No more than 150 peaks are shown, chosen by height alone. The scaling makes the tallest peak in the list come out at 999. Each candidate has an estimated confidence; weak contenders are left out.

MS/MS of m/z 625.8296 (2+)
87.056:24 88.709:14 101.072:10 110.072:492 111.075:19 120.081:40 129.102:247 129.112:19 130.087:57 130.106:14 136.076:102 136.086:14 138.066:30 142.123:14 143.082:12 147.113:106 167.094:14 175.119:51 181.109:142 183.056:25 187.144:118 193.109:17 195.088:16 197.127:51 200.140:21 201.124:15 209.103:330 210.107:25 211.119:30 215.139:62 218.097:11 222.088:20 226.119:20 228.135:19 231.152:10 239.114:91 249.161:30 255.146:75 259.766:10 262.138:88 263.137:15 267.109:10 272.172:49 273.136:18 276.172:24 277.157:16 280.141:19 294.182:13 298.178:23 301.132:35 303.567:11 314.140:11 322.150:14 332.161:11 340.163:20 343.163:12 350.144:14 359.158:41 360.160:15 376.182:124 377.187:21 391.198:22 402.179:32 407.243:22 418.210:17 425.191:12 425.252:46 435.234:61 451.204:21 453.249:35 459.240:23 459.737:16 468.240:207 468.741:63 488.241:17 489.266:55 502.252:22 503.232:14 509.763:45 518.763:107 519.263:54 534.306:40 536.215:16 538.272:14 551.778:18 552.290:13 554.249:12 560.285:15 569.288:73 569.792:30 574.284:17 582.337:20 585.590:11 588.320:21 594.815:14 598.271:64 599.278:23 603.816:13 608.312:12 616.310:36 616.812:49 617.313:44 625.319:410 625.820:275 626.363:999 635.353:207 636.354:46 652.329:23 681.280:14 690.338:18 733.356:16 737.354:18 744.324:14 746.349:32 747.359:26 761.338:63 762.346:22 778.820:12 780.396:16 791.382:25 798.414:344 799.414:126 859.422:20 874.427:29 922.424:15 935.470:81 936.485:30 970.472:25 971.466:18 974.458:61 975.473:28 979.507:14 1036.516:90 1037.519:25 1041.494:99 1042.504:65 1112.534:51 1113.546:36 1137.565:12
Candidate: ITTHYTVYPR
Reliability: very high
Other possibilities: -
Explained intensity: 40%
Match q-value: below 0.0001
Measured neutral mass: 1249.645 Da
Peaks accounted for: 110.072 imm. H, 111.075 imm. H M+1, 129.112 imm. R, 136.076 imm. Y, 175.119 y1, 187.144 a2, 197.127 b2-H2O, 201.124 internal-TV, 211.119 internal-TH-CO, 215.139 b2, 239.114 internal-TH, 255.146 y2-NH3, 263.137 internal-VY, 272.172 y2, 273.136 internal-HY-CO, 298.178 b3-H2O, 301.132 internal-HY, 322.150 internal-TTH-H2O, 340.163 internal-TTH, 391.198 y6-NH3(2+), 402.179 internal-THY, 418.210 y3-NH3, 425.252 a4, 435.234 y3, 453.249 b4, 459.240 y7-H2O(2+), 459.737 y7-H2O(2+) M+1, 468.240 y7(2+), 468.741 y7(2+) M+1, 509.763 y8-H2O(2+), 518.763 y8(2+), 519.263 y8(2+) M+1, 534.306 y4, 560.285 y9-H2O(2+), 569.288 y9(2+), 569.792 y9(2+) M+1, 616.310 b5, 635.353 y5, 636.354 y5 M+1, 780.396 y6-H2O, 798.414 y6, 799.414 y6 M+1, 935.470 y7, 1036.516 y8, 1037.519 y8 M+1, 1137.565 y9
Likely also present: HAAGNFYINDK/2 at m/z 625.30, with 147.113 y1, 209.103 b2, 262.138 y2, 280.141 b3, 376.182 y3, 451.204 b5, 489.266 y4, 598.271 b6, 652.329 y5, 761.338 b7, 1041.494 y9, 1112.534 y10

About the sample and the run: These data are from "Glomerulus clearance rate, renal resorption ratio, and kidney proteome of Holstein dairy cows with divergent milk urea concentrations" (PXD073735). Origin (species): Bos taurus. Conditions of this sample: strain: German Holstein; material: kidney cortex and medulla; medium: total mixed ration, 15% crude protein. Protease used: trypsin. Spectra from Q Exactive HF.